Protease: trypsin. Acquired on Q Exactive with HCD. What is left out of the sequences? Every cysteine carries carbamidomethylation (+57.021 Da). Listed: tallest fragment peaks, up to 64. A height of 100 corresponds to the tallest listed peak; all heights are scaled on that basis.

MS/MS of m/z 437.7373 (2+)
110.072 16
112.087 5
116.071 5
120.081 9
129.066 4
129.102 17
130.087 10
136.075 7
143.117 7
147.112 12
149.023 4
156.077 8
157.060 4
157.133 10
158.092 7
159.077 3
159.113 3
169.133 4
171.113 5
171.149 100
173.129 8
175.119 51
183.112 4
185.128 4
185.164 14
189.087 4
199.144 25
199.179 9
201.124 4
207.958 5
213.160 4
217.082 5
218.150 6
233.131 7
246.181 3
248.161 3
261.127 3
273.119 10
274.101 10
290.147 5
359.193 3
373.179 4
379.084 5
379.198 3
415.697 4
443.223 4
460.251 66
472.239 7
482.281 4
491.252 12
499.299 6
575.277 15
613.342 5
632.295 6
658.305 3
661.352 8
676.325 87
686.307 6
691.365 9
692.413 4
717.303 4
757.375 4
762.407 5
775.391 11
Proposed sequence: VVTDGIDR - almost certain
Modifications: none | Calculated monoisotopic mass: 873.4556 Da | Precursor mass error: +5.1 ppm | Cleavages seen: 7 of 7 | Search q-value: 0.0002 | Order not fixed by the main ion series: none
Interpreted peaks:
* 171.149 = a_2
* 676.325 = y_6
* 460.251 = y_4
* 175.119 = y_1
* 199.144 = b_2
* 575.277 = y_5
* 775.391 = y_7
* 274.101 = internal TDG
* 273.119 = y_2-NH3
* 173.129 = internal VT-CO
* 143.117 = internal GI-CO
* 472.239 = b_5
* 158.092 = y_1-NH3
* 112.087 = imm(R-NH3)
* 290.147 = y_2
* 217.082 = internal TD
* 171.113 = internal GI
* 757.375 = y_7-H2O
* 201.124 = internal VT
* 183.112 = internal VT-H2O
* 443.223 = y_4-NH3
* 189.087 = internal TD-CO
* 379.198 = y_7-H2O^2